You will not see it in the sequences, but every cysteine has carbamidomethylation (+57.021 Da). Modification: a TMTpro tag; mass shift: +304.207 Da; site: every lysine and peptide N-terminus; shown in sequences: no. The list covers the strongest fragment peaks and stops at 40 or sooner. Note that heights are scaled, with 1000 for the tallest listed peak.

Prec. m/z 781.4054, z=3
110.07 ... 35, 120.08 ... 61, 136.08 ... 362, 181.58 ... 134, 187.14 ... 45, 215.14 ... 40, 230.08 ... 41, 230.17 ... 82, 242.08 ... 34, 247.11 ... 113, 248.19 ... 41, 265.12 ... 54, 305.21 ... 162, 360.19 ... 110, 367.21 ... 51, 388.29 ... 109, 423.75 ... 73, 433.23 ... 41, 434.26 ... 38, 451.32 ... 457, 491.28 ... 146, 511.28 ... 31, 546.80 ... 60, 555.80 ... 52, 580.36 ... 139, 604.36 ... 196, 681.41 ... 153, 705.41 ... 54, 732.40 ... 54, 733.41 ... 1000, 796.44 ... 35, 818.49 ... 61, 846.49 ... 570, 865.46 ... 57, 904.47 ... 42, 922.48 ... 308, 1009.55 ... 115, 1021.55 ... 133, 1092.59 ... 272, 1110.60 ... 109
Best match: GEIEIYTIVGS[Phospho]DTEK
Confidence: 99%
Calculated monoisotopic mass: 2341.1951 Da
Matched intensity: 82%
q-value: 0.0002
Protein match: Uncharacterized protein (PF3D7_0111400, B9ZSI9)
Species: Plasmodium falciparum
Order not shown by the fragments: G1-E2, I8-S11
Matched peaks:
  733.41 b4
  846.49 b5
  451.32 y1
  136.08 Y immonium
  922.48 y6-H3PO4
  1092.59 b7-H2O
  604.36 b3
  305.21 tag ion
  681.41 y3
  491.28 b2
  580.36 y2
  1021.55 y7-H3PO4
  1009.55 b6
  247.11 int YT-H2O
  1110.60 b7
  818.49 a5
  865.46 y5-H3PO4
  705.41 a4
  265.12 int YT
  187.14 int TI-CO
  433.23 y5-H3PO4++
  215.14 int TI
  796.44 y4
  511.28 y7-H3PO4++

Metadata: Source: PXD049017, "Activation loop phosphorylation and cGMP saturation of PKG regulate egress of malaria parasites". The sample was taken from Plasmodium falciparum 3D7. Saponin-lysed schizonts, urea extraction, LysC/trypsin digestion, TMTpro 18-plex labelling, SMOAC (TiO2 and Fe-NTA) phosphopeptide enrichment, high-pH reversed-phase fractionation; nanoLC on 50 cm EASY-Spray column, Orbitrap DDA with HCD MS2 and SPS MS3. Experimental condition: strain: 3D7; material: schizonts; treatment: compound 2 for 2 h then washout for 15 min; extract: phosphopeptides (SMOAC TiO2 and Fe-NTA), high pH reversed-phase fraction; tmt mix: PKG-GFP control, pkg T695A and pkg T695E lines (rapamycin treated), 3 biological x 2 technical replicates; fraction: 4. Proteins were cut into peptides with trypsin. Precursors were fragmented using HCD; instrument: Orbitrap Eclipse.